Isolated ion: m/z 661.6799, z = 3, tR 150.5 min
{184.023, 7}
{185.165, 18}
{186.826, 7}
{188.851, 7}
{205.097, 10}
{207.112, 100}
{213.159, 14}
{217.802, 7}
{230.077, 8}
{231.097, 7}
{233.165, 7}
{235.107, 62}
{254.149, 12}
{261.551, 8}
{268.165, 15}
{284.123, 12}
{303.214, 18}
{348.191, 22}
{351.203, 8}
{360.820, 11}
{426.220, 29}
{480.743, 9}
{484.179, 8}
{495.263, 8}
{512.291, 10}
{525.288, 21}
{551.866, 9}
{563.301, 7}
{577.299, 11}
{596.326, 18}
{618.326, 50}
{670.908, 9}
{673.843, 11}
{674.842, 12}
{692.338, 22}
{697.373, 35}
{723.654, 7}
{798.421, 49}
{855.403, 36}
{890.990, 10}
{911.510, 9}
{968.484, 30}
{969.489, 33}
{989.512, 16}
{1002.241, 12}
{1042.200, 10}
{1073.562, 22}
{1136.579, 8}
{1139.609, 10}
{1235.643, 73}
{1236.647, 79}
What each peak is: 185.165 int(IV-CO); 207.112 a2; 213.159 int(IV); 231.097 int(TE); 235.107 b2; 268.165 int(PGI); 284.123 int(EPG); 303.214 y2; 348.191 b3; 563.301 y4; 618.326 y10 2+; 673.843 y11-H2O 2+; 692.338 y5; 855.403 y6; 968.484 y7; 969.489 y7 isotope; 1235.643 y10; 1236.647 y10 isotope
Peptide: SFIVATEPGILYEMEKR
ID confidence: 0.99
Mods: none; Formula: C90H143N21O27S; Theoretical neutral mass: 1982.0183 Da; Precursor mass error: -0.2 ppm; Cleavages seen: 8 of 16; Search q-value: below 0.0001; Residues whose order the peaks leave open: S1-F2, V4-E7, P8-I10, M14-E15, K16-R17

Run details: This sample is of Chlorobaculum tepidum TLS origin. Sample details: material: whole cell lysate; time: 20 hours post incubation. The digestion used trypsin. Fragmentation was done with HCD.